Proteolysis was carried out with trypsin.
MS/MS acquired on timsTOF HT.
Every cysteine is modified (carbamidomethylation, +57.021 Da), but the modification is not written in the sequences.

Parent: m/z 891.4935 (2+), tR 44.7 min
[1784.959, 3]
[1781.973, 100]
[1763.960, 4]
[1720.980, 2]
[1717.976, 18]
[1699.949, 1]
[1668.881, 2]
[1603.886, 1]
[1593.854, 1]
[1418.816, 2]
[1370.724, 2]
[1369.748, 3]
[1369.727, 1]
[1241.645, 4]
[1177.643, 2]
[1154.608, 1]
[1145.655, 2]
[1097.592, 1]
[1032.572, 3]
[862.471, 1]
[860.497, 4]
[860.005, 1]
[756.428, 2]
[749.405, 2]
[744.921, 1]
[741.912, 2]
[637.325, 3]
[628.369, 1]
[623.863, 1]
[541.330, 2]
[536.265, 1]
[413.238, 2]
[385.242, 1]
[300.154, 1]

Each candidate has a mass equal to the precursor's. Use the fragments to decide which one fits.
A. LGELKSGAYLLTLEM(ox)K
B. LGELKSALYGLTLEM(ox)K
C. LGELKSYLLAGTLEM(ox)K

A, i.e. LGELKSGAYLLTLEM(ox)K.

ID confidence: 99%
Interpreted peaks:
mz,ion
536.27,y4
637.33,y5
1097.59,y9
1154.61,y10
1241.65,y11
1369.75,y12
741.91,y13²⁺
1668.88,y15
300.15,b3
413.24,b4
541.33,b5
628.37,b6
756.43,b8
1032.57,b10
1145.66,b11
623.86,b12²⁺
744.92,b14²⁺
1177.64,y11-CH4SO
1418.82,y13-CH4SO
1593.85,y14-H2O
385.24,a4
1781.97,parent